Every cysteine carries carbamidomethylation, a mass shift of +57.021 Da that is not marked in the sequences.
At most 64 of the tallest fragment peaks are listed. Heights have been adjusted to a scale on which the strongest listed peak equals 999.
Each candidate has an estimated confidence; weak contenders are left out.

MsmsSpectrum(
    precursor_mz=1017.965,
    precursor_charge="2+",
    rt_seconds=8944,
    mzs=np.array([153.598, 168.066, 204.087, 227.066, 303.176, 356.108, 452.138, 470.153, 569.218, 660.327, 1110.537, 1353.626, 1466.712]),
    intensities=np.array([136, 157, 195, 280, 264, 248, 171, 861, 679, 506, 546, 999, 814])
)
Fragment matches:
mz,ion
303.176,y2
660.327,y5
1110.537,y9
1353.626,y11
1466.712,y12
227.066,b2
356.108,b3
470.153,b4
569.218,b5
452.138,b4-H2O
First choice: EN[-17.0265]ENVINEYSSILEDQR (favoured)

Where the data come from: Enzymatic digestion was performed using trypsin. Instrument for these spectra: Q Exactive Plus.